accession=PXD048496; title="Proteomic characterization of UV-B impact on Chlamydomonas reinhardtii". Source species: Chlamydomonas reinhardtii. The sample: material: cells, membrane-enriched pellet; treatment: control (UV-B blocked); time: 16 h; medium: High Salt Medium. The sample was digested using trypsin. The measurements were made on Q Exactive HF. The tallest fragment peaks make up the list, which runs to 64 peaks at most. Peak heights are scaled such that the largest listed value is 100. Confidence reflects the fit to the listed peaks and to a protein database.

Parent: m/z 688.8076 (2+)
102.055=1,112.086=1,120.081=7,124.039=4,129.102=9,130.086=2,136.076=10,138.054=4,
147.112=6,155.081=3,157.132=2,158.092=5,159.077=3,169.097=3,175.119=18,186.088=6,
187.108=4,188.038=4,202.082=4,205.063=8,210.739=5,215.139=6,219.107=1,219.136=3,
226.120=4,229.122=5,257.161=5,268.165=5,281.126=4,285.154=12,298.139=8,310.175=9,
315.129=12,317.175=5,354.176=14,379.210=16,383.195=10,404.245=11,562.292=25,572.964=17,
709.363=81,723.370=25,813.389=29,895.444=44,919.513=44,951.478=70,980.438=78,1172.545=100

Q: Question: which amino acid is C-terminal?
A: R = arginine.

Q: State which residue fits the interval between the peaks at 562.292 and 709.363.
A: Delta = 147.071; match: phenylalanine (F) (residue mass 147.068).

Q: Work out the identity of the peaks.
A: 112.086 imm R-NH3, 120.081 imm F, 136.076 imm Y, 158.092 y1-NH3, 175.119 y1, 205.063 b2, 562.292 y5, 709.363 y6, 895.444 y7, 1172.545 y9

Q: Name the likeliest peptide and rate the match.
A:
1) GM[Oxidation]YNWFAQSTR (confident)

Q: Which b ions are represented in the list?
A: b2.

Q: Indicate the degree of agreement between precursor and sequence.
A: Error in ppm: +2.0 (calculated m/z 688.8062).